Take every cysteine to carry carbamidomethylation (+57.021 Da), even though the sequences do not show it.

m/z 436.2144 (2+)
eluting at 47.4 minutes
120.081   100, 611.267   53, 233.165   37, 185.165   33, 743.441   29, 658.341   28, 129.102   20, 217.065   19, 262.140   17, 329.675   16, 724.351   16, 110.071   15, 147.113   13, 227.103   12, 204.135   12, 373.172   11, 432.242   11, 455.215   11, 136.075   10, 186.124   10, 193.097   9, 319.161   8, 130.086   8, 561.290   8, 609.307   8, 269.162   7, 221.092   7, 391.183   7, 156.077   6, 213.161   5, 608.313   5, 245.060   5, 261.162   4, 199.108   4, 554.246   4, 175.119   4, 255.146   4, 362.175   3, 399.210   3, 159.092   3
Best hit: FLGYEDK
Estimated probability: 0.99
Mods: none
Formula: C41H58N8O13
Theoretical neutral mass: 870.4123 Da
Mass error: +2.2 ppm
Matched intensity: 54%
Cleavages seen: 6 of 6
From protein: Lactoylglutathione lyase (glo1, Q6P696)
Taxon: Danio rerio
Observed mass: 870.414 Da
Specificity: one end was not made by the enzyme
Stretches of unproven order: none
Fragment ions: 120.081 imm(F) | 611.267 y5 | 233.165 a2 | 129.102 y1-H2O | 262.140 y2 | 724.351 y6 | 147.113 y1 | 373.172 y3-H2O | 136.075 imm(Y) | 193.097 int GY-CO | 130.086 y1-NH3 | 221.092 int GY | 391.183 y3 | 261.162 b2 | 554.246 y4

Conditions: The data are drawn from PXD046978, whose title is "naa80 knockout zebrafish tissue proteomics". The sample material stems from Danio rerio. Sample conditions: material: gut; genotype: wild type. Digestion enzyme: trypsin. Acquired on Orbitrap Exploris 480 with HCD.